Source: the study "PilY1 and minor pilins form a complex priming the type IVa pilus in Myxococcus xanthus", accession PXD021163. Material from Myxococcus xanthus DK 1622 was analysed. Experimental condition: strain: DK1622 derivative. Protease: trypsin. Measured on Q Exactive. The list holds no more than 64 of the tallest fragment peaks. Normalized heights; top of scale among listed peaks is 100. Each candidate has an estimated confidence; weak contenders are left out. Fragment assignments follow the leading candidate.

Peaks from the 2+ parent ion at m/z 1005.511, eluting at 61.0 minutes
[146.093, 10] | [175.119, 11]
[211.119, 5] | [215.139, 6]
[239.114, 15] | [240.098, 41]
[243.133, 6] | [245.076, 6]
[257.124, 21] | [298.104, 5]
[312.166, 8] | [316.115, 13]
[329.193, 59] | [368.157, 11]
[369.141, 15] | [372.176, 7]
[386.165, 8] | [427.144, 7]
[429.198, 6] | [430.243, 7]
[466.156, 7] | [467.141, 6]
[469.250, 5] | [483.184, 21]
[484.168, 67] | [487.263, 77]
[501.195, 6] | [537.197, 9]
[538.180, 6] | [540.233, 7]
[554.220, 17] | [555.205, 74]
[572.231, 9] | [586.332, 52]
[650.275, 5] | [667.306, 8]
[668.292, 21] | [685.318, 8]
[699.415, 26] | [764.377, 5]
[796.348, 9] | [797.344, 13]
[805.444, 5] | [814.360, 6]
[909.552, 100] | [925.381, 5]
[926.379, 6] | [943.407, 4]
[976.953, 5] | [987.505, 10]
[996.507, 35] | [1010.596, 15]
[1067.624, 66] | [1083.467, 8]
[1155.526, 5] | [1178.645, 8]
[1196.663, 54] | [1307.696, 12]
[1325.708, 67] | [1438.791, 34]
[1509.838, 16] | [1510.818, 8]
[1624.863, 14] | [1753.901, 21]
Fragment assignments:
175.119 y1 +R
329.193 y3 +PG
430.243 y4 +T
487.263 y5 +G
586.332 y6 +V
699.415 y7 +I
909.552 y9 +PI
1010.596 y10 +T
1067.624 y11 +G
1196.663 y12 +E
1325.708 y13 +E
1438.791 y14 +L
1509.838 y15 +A
1624.863 y16 +D
1753.901 y17 +E
257.124 b2 +QQ
386.165 b3 +E
501.195 b4 +D
572.231 b5 +A
685.318 b6 +L
814.360 b7 +E
943.407 b8 +E
312.166 y3-NH3
469.250 y5-H2O
1178.645 y12-H2O
1307.696 y13-H2O
239.114 b2-H2O
240.098 b2-NH3
368.157 b3-H2O
369.141 b3-NH3
483.184 b4-H2O
484.168 b4-NH3
554.220 b5-H2O
555.205 b5-NH3
667.306 b6-H2O
668.292 b6-NH3
796.348 b7-H2O
926.379 b8-NH3
1083.467 b10-H2O
996.507 precursor-H2O²⁺
215.139 int(LE-CO)
243.133 int(LE)
245.076 int(ED)
298.104 int(EDA-H2O)
316.115 int(EDA)
372.176 int(LEE)
429.198 int(EDAL)
Suggested sequence: QQEDALEEGTPIIVGTPGR
Posterior probability: 0.99
Other candidates: nothing close
PTMs: none
Elemental formula: C85H140N24O32
Monoisotopic mass: 2009.0065 Da
Intensity explained: 90%
From protein: ATP-dependent helicase, DEAD/DEAH-box family (dedA, Q1D015)
Species: Myxococcus xanthus
Neutral mass: 2009.007 Da